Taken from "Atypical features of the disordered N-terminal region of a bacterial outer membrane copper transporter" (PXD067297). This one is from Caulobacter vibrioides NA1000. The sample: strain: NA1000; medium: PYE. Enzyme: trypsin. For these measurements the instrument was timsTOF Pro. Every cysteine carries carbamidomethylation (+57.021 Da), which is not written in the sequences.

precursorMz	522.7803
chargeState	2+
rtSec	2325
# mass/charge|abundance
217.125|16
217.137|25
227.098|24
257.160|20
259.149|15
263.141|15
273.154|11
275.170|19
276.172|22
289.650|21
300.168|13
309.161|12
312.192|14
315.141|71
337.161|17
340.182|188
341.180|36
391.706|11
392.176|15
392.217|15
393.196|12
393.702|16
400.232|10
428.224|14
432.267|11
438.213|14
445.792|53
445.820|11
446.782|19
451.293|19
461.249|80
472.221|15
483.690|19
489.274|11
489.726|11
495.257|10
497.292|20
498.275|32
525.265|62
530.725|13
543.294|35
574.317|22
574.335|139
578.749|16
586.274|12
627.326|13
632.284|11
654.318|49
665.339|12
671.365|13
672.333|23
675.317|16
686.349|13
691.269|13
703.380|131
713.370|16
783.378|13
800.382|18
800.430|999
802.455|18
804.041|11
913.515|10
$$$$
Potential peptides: {"MLPELWQK": "toss-up", "MLPEIWQK": "toss-up"}
Precursor neutral mass: 1043.546 Da
Matched peaks (best match):
y2: 275.170
y3: 461.249
y4: 574.335
y5: 703.380
y6: 800.430
y7: 913.515
y2-H2O: 257.160
y5-NH3: 686.349
a2: 217.137
int. LW: 300.168